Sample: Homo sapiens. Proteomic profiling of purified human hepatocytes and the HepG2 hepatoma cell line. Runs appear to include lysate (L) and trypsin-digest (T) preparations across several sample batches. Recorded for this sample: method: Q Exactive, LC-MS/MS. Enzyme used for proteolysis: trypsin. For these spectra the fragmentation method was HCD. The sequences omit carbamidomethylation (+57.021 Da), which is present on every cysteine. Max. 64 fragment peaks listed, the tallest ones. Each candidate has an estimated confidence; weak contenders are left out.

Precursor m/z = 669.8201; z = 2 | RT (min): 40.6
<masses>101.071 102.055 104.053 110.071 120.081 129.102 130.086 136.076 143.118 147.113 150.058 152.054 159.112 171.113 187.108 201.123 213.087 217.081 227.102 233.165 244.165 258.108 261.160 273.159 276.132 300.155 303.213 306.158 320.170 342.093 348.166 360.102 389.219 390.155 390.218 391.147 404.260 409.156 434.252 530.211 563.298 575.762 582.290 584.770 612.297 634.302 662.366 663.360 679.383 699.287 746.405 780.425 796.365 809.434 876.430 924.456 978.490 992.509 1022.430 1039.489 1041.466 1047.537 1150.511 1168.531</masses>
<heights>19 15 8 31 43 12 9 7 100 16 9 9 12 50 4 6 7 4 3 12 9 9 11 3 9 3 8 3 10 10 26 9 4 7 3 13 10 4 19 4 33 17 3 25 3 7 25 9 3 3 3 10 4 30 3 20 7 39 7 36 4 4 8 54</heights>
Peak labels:
- 102.055: imm(E)
- 104.053: imm(M)
- 120.081: imm(F)
- 129.102: y(1)-H2O
- 130.086: y(1)-NH3
- 143.118: a(2)
- 147.113: y(1)
- 171.113: b(2)
- 300.155: b(3)
- 303.213: y(2)
- 342.093: int EDD-H2O
- 360.102: int EDD
- 434.252: y(3)
- 530.211: b(5)
- 563.298: y(4)
- 575.762: y(9)-H2O++
- 584.770: y(9)++
- 634.302: y(10)++
- 662.366: y(5)
- 809.434: y(6)
- 924.456: y(7)
- 1039.489: y(8)
- 1150.511: y(9)-H2O
- 1168.531: y(9)
Best candidate: AVEDDFVEMRK
Est. probability: 99%
Modified residues: none
Monoisotopic mass: 1337.6286 Da
Explained intensity: 62%
Protein: Mini-chromosome maintenance complex-binding protein (MCMBP, Q9BTE3)
Protein positions: 572-582
Species: Homo sapiens
Neutral mass: 1337.626 Da
Residues whose order the peaks leave open: none